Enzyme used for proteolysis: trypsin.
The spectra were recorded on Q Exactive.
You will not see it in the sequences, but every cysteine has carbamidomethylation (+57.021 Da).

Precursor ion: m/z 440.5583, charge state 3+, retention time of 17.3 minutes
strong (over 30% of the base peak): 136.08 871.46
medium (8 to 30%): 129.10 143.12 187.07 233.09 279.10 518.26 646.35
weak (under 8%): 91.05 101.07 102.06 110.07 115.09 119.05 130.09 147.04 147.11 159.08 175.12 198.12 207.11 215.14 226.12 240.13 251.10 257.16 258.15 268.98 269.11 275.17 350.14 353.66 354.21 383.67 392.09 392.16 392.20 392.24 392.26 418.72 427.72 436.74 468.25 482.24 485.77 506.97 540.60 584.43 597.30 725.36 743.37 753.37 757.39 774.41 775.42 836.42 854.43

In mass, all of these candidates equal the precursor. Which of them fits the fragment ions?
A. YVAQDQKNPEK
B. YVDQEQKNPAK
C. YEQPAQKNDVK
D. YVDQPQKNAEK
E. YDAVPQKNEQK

The answer is E.

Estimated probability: 99%
Marked peaks:
  871.46 y7
  136.08 Imm-Y
  129.10 y1-H2O
  646.35 y5
  187.07 internal DA
  279.10 b2
  518.26 y4
  251.10 a2
  147.11 y1
  597.30 internal PQKNE
  226.12 internal PQ
  757.39 y6-NH3
  854.43 y7-NH3
  258.15 y2-NH3
  725.36 internal PQKNEQ
  159.08 internal DA-CO
  130.09 y1-NH3
  485.77 y8(2+)
  350.14 b3
  354.21 internal PQK
  774.41 y6
  427.72 y7-NH3(2+)
  101.07 Imm-Q
  102.06 Imm-E
  275.17 y2
  198.12 internal PQ-CO
  257.16 y2-H2O
  468.25 internal PQKN